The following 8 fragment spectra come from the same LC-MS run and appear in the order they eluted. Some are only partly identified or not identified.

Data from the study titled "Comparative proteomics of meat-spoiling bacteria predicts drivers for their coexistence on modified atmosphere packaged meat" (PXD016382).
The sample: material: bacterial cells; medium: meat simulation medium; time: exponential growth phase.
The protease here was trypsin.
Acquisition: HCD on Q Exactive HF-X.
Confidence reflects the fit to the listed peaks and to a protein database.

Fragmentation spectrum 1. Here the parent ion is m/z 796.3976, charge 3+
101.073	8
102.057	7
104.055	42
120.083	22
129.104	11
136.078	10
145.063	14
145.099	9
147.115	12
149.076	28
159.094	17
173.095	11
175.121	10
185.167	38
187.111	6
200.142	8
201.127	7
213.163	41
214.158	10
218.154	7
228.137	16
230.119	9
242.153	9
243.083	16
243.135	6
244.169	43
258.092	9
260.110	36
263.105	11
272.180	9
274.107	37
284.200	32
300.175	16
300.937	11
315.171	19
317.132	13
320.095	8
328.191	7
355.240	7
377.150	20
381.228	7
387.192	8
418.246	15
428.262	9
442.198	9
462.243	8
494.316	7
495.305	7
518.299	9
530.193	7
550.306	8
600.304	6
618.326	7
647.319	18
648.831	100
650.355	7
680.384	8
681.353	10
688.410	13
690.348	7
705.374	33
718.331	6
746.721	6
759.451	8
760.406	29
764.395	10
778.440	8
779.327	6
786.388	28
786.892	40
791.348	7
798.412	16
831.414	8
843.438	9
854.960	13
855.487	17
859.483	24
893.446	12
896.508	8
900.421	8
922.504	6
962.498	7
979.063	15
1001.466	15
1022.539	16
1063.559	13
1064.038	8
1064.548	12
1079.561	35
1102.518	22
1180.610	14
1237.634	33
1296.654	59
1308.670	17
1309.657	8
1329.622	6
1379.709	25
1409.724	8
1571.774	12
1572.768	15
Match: MQGM[Oxidation]DVLWLPGMDHAGIATQAK selected as M+1
Match probability: 0.99
Share of listed intensity explained: 32%
Bond coverage: 13 of 21
Measured neutral mass: 2386.171 Da (M+1 peak)
Marked peaks: imm. Q (101.073) | imm. M (104.055) | y1-H2O (129.104) | y1 (147.115) | imm. W (159.094) | y2-H2O (200.142) | y2-NH3 (201.127) | y2 (218.154) | internal AGI (242.153) | b2-NH3 (243.083) | b2 (260.110) | b3 (317.132) | internal GM[Oxidation]D (320.095) | internal DVL (328.191) | y5 (518.299) | y12++ (600.304) | y13++ (648.831) | y7 (688.410) | y14++ (705.374) | y8 (759.451) | b7 (791.348) | y15++ (798.412) | y16++ (854.960) | y9 (896.508) | y20++ (1064.038) | y20++ isotope (1064.548) | y13 (1296.654)

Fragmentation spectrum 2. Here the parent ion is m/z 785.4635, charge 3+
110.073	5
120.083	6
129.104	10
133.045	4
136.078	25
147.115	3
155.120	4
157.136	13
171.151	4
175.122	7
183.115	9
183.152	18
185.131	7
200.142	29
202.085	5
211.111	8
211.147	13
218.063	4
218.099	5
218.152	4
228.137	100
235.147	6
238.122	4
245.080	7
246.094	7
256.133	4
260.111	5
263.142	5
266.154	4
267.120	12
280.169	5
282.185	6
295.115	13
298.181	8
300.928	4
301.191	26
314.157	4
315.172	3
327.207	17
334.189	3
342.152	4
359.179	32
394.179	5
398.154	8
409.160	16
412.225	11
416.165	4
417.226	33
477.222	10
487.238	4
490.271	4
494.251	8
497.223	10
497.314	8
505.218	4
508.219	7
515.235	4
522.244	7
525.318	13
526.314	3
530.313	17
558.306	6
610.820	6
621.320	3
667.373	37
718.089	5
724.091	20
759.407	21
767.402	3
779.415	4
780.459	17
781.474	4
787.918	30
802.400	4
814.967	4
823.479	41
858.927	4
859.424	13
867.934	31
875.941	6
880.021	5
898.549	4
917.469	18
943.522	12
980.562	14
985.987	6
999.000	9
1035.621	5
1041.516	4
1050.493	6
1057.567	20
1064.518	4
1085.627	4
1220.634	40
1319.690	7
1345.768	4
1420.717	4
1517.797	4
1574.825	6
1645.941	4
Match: ALPLSNIPEGTLIHNIELKPGK
Match probability: 0.85
Share of listed intensity explained: 17%
Bond coverage: 8 of 21
From protein: Large ribosomal subunit protein uL2 (rplB, A0AB35G078)
Protein positions: 129-150
Taxon: Leuconostoc gelidum
Measured neutral mass: 2353.369 Da
Marked peaks: imm. H (110.073) | y1-H2O (129.104) | y1 (147.115) | a2 (157.136) | b2 (185.131) | b3 (282.185) | y3 (301.191) | y6-H2O++ (327.207) | y20+++ (724.091) | y15-NH3++ (814.967) | y15++ (823.479) | y16++ (880.021) | y8 (898.549) | y18++ (980.562) | y20++ (1085.627) | y15 (1645.941)

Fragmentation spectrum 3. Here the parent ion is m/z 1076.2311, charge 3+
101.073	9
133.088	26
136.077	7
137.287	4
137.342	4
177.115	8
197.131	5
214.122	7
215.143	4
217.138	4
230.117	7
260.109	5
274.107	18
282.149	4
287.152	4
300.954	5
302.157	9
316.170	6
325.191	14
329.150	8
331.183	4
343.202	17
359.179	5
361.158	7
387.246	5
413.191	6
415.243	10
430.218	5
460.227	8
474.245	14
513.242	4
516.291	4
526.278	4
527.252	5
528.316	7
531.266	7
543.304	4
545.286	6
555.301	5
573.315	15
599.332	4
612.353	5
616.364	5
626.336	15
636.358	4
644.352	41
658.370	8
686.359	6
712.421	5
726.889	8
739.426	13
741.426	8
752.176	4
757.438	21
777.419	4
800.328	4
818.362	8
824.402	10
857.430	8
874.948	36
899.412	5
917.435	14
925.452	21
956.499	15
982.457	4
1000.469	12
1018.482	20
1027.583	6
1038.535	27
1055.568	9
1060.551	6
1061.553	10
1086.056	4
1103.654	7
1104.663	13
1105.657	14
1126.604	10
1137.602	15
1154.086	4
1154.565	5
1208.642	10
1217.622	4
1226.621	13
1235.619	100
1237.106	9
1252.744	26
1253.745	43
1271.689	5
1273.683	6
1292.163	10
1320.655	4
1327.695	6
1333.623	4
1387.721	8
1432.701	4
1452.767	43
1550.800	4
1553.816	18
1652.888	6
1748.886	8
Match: LTQMVAIPTTSGTGSEVTPFAVITD[Dehydrated]DQTHVK
Match probability: 0.40
Close rivals: LTQMVAIPTTSGTGSEVTPFAVITDD[Dehydrated]QTHVK (confidence 0.40); LTQMVAIPTTSGTGSEVTPFAVIT[Dehydrated]DDQTHVK (confidence 0.05)
The peaks do not settle the modification site.
From protein: Aldehyde-alcohol dehydrogenase (adhE, A0AB35G039)
Protein positions: 624-654
Taxon: Leuconostoc gelidum
Measured neutral mass: 3225.671 Da
Marked peaks, taking the likeliest candidate: imm. Q (101.073) | b2-H2O (197.131) | b2 (215.143) | internal TQ (230.117) | internal QM (260.109) | internal GSE (274.107) | internal MVA (302.157) | internal PFA (316.170) | b3-H2O (325.191) | b3 (343.202) | internal QMV (359.179) | internal TQM (361.158) | internal MVAI (415.243) | internal QMVA (430.218) | internal TQMV (460.227) | b4 (474.245) | b5-H2O (555.301) | b5 (573.315) | y5 (612.353) | b6-H2O (626.336) | b6 (644.352) | y13++ (726.889) | b7-H2O (739.426) | b7 (757.438) | y14++ (777.419) | y7 (824.402) | y8 (925.452) | y9 (1038.535) | y21++ (1086.056) | b11-NH3 (1126.604) | y10 (1137.602) | y11 (1208.642) | y24-H2O++ (1226.621) | y24++ (1235.619) | y25++ (1292.163) | y26++ (1327.695) | y13 (1452.767) | y14 (1553.816) | y15 (1652.888)

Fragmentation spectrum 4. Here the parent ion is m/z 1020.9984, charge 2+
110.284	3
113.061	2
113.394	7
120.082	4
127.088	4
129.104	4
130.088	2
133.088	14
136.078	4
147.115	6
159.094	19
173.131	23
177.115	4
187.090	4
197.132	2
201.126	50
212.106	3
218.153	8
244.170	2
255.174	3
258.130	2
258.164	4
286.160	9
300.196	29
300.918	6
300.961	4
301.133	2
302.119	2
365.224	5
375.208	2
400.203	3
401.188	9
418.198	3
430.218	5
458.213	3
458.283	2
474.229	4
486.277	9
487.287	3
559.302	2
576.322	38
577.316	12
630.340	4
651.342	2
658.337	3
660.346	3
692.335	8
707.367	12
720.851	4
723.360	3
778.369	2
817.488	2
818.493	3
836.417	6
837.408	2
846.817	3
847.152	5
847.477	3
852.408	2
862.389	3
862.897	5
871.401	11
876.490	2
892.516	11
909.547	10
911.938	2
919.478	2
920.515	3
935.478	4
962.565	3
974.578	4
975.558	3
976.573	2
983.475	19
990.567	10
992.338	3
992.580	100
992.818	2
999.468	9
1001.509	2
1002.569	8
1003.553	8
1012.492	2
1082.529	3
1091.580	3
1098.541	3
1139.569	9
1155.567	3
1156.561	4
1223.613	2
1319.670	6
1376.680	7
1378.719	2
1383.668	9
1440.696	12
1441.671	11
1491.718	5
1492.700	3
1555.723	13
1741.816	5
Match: TVVWN[Deamidated]GPM[Oxidation]GVFEMPNFAK
Match probability: 0.80
Close rivals: TVVWN[Deamidated]GPMGVFEM[Oxidation]PNFAK (confidence 0.15)
The peaks do not settle the modification site.
Measured neutral mass: 2039.982 Da
Marked peaks, taking the likeliest candidate: imm. F (120.082) | y1-H2O (129.104) | y1-NH3 (130.088) | y1 (147.115) | imm. W (159.094) | a2 (173.131) | b2 (201.126) | y2 (218.153) | b3 (300.196) | internal GPM[Oxidation] (302.119) | y3 (365.224) | internal VWN[Deamidated] (401.188) | internal PNFA (430.218) | internal VWN[Deamidated]G (458.213) | a4 (458.283) | b4 (486.277) | y5 (576.322) | y12++ (692.335) | y6 (707.367) | y13++ (720.851) | y7 (836.417) | y15-H2O++ (862.389) | y15-H2O++ isotope (862.897) | y15++ (871.401) | y16-H2O++ (911.938) | y8 (983.475) | p-NH3++ (1012.492) | y10 (1139.569) | y12-CH4SO (1319.670) | y13-CH4SO (1376.680) | y12 (1383.668) | y13 (1440.696) | y14-CH4SO (1491.718) | y14 (1555.723)

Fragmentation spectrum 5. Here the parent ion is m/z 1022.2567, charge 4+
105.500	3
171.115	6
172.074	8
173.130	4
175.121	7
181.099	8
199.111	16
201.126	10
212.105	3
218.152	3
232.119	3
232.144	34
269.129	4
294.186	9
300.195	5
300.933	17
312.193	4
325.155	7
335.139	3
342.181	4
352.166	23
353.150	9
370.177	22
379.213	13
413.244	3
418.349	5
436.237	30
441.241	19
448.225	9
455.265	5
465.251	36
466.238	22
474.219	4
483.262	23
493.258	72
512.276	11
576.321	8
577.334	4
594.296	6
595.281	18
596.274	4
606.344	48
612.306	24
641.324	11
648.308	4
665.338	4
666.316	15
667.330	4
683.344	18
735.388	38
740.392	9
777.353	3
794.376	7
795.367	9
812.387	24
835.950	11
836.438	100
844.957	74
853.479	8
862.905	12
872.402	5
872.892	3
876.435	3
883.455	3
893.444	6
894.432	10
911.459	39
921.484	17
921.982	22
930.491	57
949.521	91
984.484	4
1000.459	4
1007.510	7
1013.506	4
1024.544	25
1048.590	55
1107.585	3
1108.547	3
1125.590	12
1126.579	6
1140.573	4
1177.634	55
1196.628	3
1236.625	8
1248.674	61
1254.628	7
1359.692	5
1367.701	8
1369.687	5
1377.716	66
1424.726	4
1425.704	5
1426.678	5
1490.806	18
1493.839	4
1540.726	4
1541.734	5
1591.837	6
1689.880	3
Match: GNPTLEAEVITELGGFGRGMVPSGASTGEHEAVELRDGDK selected as M+3
Match probability: 0.90
Share of listed intensity explained: 36%
Bond coverage: 12 of 39
Measured neutral mass: 4084.998 Da (M+3 peak)
Marked peaks: b2 (172.074) | b3 (269.129) | internal PTL-H2O (294.186) | internal PTL (312.193) | a4 (342.181) | b4-H2O (352.166) | b4-NH3 (353.150) | b4 (370.177) | internal AEVI (413.244) | internal PTLE (441.241) | a5 (455.265) | b5-H2O (465.251) | b5-NH3 (466.238) | b5 (483.262) | y9-NH3++ (493.258) | internal PTLEA (512.276) | b6-H2O (594.296) | b6-NH3 (595.281) | b6 (612.306) | internal PTLEAE (641.324) | b7-H2O (665.338) | b7-NH3 (666.316) | b7 (683.344) | b8-H2O (794.376) | b8-NH3 (795.367) | b8 (812.387) | b9-H2O (893.444) | b9-NH3 (894.432) | b9 (911.459) | b18++ (921.484) | b18++ isotope (921.982) | b10-NH3 (1007.510) | b10 (1024.544) | b11-H2O (1107.585) | b11 (1125.590) | b12-H2O (1236.625) | b12 (1254.628)

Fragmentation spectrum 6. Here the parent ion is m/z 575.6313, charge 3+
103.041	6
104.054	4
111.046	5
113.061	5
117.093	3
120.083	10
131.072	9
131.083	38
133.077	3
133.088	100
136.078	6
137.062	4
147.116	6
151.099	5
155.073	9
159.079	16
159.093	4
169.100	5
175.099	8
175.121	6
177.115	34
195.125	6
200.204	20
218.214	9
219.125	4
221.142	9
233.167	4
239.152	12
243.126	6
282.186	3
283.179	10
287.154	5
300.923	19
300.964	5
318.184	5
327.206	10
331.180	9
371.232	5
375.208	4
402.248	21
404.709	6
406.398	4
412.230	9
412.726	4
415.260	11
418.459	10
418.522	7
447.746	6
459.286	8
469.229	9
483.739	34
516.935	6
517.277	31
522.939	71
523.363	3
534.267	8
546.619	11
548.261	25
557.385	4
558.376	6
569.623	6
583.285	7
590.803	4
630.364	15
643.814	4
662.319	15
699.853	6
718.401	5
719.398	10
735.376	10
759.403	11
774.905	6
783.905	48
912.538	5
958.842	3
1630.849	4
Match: SAPAIIFIDEIDAVGR with a calcium ion in place of two protons (+37.947 Da); the site is not settled
Match probability: 0.90
Measured neutral mass: 1723.872 Da
Marked peaks: imm. F (120.083) | a2 (131.083) | b2 (159.079) | y1 (175.121) | internal PAI (282.186) | y4 (402.248) | y5 (517.277) | y14+++ (522.939) | y15+++ (546.619) | p-H2O+++ (569.623) | y6 (630.364) | y12++ (699.853) | y13++ (735.376) | y7 (759.403) | y14-H2O++ (774.905) | y14++ (783.905)

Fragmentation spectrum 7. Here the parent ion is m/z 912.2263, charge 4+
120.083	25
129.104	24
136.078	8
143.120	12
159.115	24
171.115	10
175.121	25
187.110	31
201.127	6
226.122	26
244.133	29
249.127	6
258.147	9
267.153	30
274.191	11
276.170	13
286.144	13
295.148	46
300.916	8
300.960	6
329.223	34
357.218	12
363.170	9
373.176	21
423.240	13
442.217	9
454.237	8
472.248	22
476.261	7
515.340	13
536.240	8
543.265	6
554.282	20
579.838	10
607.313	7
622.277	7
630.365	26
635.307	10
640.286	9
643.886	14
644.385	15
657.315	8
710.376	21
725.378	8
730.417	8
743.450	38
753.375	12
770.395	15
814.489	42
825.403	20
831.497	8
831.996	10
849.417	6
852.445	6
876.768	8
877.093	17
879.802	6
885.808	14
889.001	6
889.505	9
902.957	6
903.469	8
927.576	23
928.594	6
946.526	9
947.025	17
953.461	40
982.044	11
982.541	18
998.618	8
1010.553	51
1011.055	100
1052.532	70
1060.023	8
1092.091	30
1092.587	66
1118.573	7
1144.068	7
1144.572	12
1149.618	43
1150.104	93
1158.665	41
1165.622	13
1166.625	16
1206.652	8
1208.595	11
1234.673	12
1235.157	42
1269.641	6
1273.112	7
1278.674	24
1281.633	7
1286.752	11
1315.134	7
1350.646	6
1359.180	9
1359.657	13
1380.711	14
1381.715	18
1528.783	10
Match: LGLDYVDIFYSHRPDPETPAEETALALDQLVR selected as M+2
Match probability: 0.90
Share of listed intensity explained: 17%
Bond coverage: 13 of 31
Measured neutral mass: 3644.876 Da (M+2 peak)
Marked peaks: imm. F (120.083) | imm. Y (136.078) | a2 (143.120) | b2 (171.115) | y1 (175.121) | y2 (274.191) | y4 (515.340) | y5 (630.365) | y6 (743.450) | y7 (814.489) | y8 (927.576) | y9 (998.618) | b18++ (1060.023) | b20++ (1144.068) | b20++ isotope (1144.572) | b21++ (1208.595) | b22++ (1273.112) | b23-NH3++ (1315.134) | b24-NH3++ (1350.646)

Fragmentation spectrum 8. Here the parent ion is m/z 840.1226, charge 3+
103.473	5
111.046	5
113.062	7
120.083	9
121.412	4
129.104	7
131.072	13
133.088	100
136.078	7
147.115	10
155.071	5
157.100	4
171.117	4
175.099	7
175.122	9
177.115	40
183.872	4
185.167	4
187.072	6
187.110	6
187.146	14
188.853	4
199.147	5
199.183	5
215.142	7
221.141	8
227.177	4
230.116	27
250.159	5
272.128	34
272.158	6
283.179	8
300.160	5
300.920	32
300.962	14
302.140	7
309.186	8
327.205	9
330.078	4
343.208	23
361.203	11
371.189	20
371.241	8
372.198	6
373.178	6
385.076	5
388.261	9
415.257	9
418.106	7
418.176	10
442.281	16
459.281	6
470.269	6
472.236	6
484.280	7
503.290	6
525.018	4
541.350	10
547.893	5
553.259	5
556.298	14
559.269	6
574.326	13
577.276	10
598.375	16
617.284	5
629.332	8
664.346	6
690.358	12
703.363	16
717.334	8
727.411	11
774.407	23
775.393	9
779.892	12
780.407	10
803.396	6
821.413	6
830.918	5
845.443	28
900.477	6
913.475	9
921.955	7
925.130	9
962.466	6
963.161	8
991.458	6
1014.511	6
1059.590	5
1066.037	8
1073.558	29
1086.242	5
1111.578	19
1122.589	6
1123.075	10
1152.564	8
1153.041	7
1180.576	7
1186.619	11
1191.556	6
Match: AGM[Oxidation]GAEAIKDLLASVDLAAEADQLK selected as M+2
Match probability: 0.90
Share of listed intensity explained: 20%
Bond coverage: 12 of 24
Measured neutral mass: 2517.346 Da (M+2 peak)
Marked peaks: y1-H2O (129.104) | y1 (147.115) | y3 (388.261) | y4 (503.290) | y5-H2O (556.298) | y5 (574.326) | b13++ (629.332) | b14-NH3++ (664.346) | y6 (703.363) | b8 (717.334) | y7 (774.407) | b16++ (779.892) | y8 (845.443) | y17++ (900.477) | y10 (1073.558) | b12 (1186.619)